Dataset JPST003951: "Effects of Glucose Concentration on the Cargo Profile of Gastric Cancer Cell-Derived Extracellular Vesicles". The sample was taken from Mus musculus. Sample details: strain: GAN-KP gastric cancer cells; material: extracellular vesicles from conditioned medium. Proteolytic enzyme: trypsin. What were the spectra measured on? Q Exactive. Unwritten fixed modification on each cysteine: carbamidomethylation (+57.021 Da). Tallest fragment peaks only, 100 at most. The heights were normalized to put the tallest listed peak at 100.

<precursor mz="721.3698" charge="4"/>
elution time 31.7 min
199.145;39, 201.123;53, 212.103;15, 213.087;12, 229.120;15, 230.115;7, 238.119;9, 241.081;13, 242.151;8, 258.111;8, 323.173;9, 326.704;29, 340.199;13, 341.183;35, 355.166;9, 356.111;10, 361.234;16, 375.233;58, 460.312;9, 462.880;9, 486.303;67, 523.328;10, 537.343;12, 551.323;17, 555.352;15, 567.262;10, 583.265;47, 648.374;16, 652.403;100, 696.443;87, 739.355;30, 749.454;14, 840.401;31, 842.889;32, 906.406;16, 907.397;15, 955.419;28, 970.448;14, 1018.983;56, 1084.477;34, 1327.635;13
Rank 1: VVIKDPPPPPSAPMEEEEEDPLPNKK (high)
Monoisotopic mass: 2881.4419 Da
Mass error: +2.8 ppm
Matched intensity: 60%
Source protein: Anthrax toxin receptor 2 (Antxr2, Q6DFX2)
Organism: Mus musculus
Neutral mass: 2881.450 Da
Order taken from the database: I3-D5, P10-A12, M14-E15, E16-D20, P21-L22, P23-K26
Peak assignments: [(486.303, "y4"), (696.443, "y6"), (1327.635, "y11"), (842.889, "y14(2+)"), (970.448, "y17(2+)"), (1018.983, "y18(2+)"), (199.145, "b2"), (555.352, "b5"), (652.403, "b6"), (326.704, "b6(2+)"), (749.454, "b7"), (375.233, "b7(2+)"), (648.374, "b13(2+)"), (537.343, "b5-18"), (212.103, "int PN"), (213.087, "int DP"), (340.199, "int PNK"), (341.183, "int KDP")]